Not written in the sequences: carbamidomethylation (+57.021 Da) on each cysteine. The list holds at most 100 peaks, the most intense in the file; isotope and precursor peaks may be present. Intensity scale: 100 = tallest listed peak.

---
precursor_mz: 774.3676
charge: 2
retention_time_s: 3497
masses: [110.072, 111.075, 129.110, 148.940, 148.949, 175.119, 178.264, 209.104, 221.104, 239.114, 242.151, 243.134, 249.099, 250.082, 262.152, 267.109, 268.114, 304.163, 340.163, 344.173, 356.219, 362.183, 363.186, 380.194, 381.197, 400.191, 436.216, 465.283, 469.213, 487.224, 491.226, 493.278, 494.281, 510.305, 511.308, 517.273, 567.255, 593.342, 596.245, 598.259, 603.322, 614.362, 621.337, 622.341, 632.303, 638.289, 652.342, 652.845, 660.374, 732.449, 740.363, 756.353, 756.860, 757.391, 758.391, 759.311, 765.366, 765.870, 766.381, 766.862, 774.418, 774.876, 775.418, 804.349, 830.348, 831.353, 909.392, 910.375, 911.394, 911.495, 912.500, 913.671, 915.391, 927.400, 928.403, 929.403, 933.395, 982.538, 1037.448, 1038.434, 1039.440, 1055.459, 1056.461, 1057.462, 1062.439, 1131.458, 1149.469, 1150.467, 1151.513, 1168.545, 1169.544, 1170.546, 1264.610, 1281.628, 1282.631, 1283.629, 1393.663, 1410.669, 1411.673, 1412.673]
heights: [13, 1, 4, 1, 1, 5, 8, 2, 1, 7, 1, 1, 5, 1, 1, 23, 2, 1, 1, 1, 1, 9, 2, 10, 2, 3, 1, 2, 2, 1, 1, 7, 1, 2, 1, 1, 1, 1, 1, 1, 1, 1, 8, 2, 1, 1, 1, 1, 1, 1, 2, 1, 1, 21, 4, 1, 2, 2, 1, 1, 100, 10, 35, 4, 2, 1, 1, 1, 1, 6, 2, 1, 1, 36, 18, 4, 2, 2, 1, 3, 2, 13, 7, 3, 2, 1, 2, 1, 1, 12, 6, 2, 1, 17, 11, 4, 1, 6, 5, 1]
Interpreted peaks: 175.119: y1; 262.152: y2; 436.216: y4; 596.245: y5; 759.311: y6; 830.348: y7; 927.400: y8; 1055.459: y9; 1168.545: y10; 1281.628: y11; 1410.669: y12; 267.109: b2; 380.194: b3; 493.278: b4; 621.337: b5; 909.392: y8-H2O; 910.375: y8-NH3; 1037.448: y9-H2O; 1038.434: y9-NH3; 1151.513: y10-NH3; 1264.610: y11-NH3; 249.099: b2-H2O; 362.183: b3-H2O; 603.322: b5-H2O; 239.114: a2; 465.283: a4; 593.342: a5; 765.366: precursor-H2O²⁺; 242.151: internal LQ; 243.134: internal EL; 356.219: internal ELL; 110.072: immonium H; 111.075: immonium H+i; 268.114: b2+i; 363.186: b3-H2O+i; 381.197: b3+i; 494.281: b4+i; 622.341: b5+i; 765.870: precursor-H2O²⁺+i; 831.353: y7+i; 928.403: y8+i; 929.403: y8+2i; 1039.440: y9-NH3+i; 1056.461: y9+i; 1057.462: y9+2i; 1169.544: y10+i; 1170.546: y10+2i; 1282.631: y11+i; 1283.629: y11+2i; 1411.673: y12+i; 1412.673: y12+2i
Possible peptides:
1) HELLQPAYCSSSR - 0.99
PTMs: only the fixed ones | Precursor error: +0.5 ppm | From protein: Uncharacterized protein (RHE_CH02600, Q2K714) | Precursor neutral mass: 1546.721 Da | Order taken from the database: none

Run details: The sample was taken from Rhizobium etli CFN 42. Conditions of this sample: strain: CFN42; material: free-living cells; setting: free-living culture; time: 6 h growth; medium: minimal medium with ammonium chloride and succinate. Digested with trypsin. Instrument: LTQ, HCD.